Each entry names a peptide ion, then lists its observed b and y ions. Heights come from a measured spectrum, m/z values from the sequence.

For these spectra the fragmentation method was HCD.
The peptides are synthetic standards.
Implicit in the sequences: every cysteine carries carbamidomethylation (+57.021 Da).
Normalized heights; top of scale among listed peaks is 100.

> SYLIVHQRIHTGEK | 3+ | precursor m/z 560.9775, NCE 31
147.113 5 y(1)
251.103 38 b(2)
276.155 1 y(2)
333.177 4 y(3)
364.187 16 b(3)
420.738 1 y(7)++
434.225 7 y(4)
477.271 3 b(4)
484.767 5 y(8)++
499.283 1 b(8)++
553.297 32 y(9)++
571.283 3 y(5)
576.339 1 b(5)
602.831 52 y(10)++
624.354 1 b(10)++
659.373 67 y(11)++
684.367 2 y(6)
713.398 1 b(6)
715.915 100 y(12)++
767.910 3 b(13)++
797.447 4 y(13)++
840.469 2 y(7)
841.457 1 b(7)
968.527 3 y(8)
1105.586 3 y(9)
1204.655 1 y(10)

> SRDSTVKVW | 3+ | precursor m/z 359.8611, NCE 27
180.087 3 b(3)++
205.097 40 y(1)
223.603 3 b(4)++
244.140 16 b(2)
266.168 8 y(4)++
274.127 2 b(5)++
304.166 54 y(2)
316.692 2 y(5)++
359.167 82 b(3)
432.261 100 y(3)
437.243 27 b(8)++
446.199 84 b(4)
495.772 2 y(8)++
531.329 74 y(4)
547.247 70 b(5)
632.377 8 y(5)
646.315 34 b(6)
774.410 14 b(7)

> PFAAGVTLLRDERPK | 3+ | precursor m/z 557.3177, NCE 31
147.113 5 y(1)
244.166 2 y(2)
245.128 17 b(2)
316.166 7 b(3)
387.203 2 b(4)
529.309 10 y(4)
564.330 2 y(9)++
571.322 3 b(11)++
613.864 4 y(10)++
642.375 15 y(11)++
677.894 23 y(12)++
713.412 100 y(13)++
786.946 58 y(14)++

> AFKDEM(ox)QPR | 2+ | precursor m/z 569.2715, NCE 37
175.119 14 y(1)
219.113 10 b(2)
272.172 38 y(2)
400.230 15 y(3)
460.219 61 y(7)++
462.235 10 b(4)
533.753 17 y(8)++
547.266 17 y(4)
591.277 4 b(5)
676.308 36 y(5)
791.335 100 y(6)
919.430 31 y(7)

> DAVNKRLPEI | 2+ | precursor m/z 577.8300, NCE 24
132.102 80 y(1)
187.071 20 b(2)
286.140 22 b(3)
358.197 38 y(3)
400.183 6 b(4)
435.264 30 y(7)++
447.761 5 b(8)++
471.281 9 y(4)
484.798 62 y(8)++
512.283 85 b(9)++
520.317 100 y(9)++
627.382 26 y(5)
684.379 24 b(6)
755.477 19 y(6)
797.463 29 b(7)
869.520 42 y(7)
968.589 6 y(8)

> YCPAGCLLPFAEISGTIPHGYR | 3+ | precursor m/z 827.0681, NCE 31
175.119 9 y(1)
266.635 2 y(4)++
315.161 11 y(5)++
324.101 47 b(2)
338.182 3 y(2)
395.204 11 y(3)
492.191 2 b(4)
494.254 4 y(9)++
532.263 5 y(4)
550.796 2 y(10)++
629.315 100 y(5)
709.243 3 b(6)
742.399 19 y(6)
772.896 20 y(14)++
822.327 7 b(7)
829.438 8 y(15)++
843.447 8 y(7)
900.469 37 y(8)
935.411 14 b(8)
987.501 72 y(9)
994.507 3 y(18)++
1078.552 25 y(20)++
1100.585 19 y(10)
1179.533 2 b(10)
1229.627 16 y(11)
1300.664 12 y(12)
1379.612 3 b(12)
1447.733 5 y(13)
1544.786 73 y(14)
1657.870 5 y(15)

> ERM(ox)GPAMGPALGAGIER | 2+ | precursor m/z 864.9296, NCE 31
175.119 96 y(1)
286.151 26 b(2)
304.162 6 y(2)
433.186 9 b(3)
474.267 9 y(4)
507.728 5 b(10)++
545.304 6 y(5)
592.781 4 b(12)++
602.326 26 y(6)
620.329 11 y(13)++
656.810 5 b(14)++
713.352 5 b(15)++
715.410 10 y(7)
800.408 100 y(16)++
883.500 37 y(9)
940.521 70 y(10)
1071.562 25 y(11)
1127.534 6 b(11)
1142.599 6 y(12)
1239.651 19 y(13)
1255.592 5 b(13)
1296.673 28 y(14)
1312.614 6 b(14)
1443.708 8 y(15)
1554.740 12 b(16)

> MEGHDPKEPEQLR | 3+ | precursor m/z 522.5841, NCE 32
175.119 8 y(1)
261.090 5 b(2)
288.203 4 y(2)
318.112 1 b(3)
321.682 23 y(5)++
398.176 3 b(7)++
416.262 9 y(3)
450.251 9 y(7)++
455.171 7 b(4)
462.698 6 b(8)++
498.777 52 y(8)++
545.304 10 y(4)
556.291 3 y(9)++
570.198 64 b(5)
624.820 3 y(10)++
642.357 100 y(5)
653.331 16 y(11)++
667.250 1 b(6)
717.852 16 y(12)++
771.400 42 y(6)
795.345 2 b(7)
899.495 9 y(7)
924.388 1 b(8)
996.547 27 y(8)
1111.574 4 y(9)

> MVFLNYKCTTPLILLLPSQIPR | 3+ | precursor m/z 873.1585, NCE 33
175.119 3 y(1)
231.116 8 b(2)
272.172 7 y(2)
349.203 4 y(6)++
378.185 8 b(3)
600.346 3 y(5)
605.312 3 b(5)
629.802 3 b(10)++
678.328 5 b(11)++
697.399 100 y(6)
734.870 9 b(12)++
768.375 2 b(6)
791.412 5 b(13)++
810.483 31 y(7)
923.567 24 y(8)
1036.651 14 y(9)
1149.735 3 y(10)
1258.596 9 b(10)
1359.872 2 y(12)
1468.733 3 b(12)

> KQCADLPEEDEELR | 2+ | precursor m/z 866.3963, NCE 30
175.119 8 y(1)
257.161 11 b(2)
288.203 16 y(2)
417.191 6 b(3)
417.246 4 y(3)
488.229 6 b(4)
508.730 3 y(8)++
546.288 18 y(4)
565.272 1 y(9)++
603.255 25 b(5)
661.315 7 y(5)
716.340 26 b(6)
738.320 1 y(12)++
790.358 8 y(6)
802.349 5 y(13)++
813.392 1 b(7)
919.400 5 y(7)
942.435 2 b(8)
1016.453 100 y(8)
1071.478 1 b(9)
1129.537 32 y(9)
1186.505 3 b(10)
1244.564 15 y(10)
1315.601 13 y(11)
1444.590 1 b(12)
1475.632 14 y(12)
1603.690 1 y(13)

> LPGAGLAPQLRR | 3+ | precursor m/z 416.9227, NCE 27
175.119 3 y(1)
211.144 3 b(2)
268.166 1 b(3)
331.220 1 y(2)
335.211 2 y(5)++
339.203 1 b(4)
370.730 4 y(6)++
396.224 1 b(5)
427.272 2 y(7)++
444.304 1 y(3)
455.783 15 y(8)++
491.301 19 y(9)++
509.308 1 b(6)
519.812 100 y(10)++
568.338 43 y(11)++
572.363 1 y(4)
580.345 1 b(7)
669.415 1 y(5)
740.453 1 y(6)
805.457 1 b(9)
910.558 1 y(8)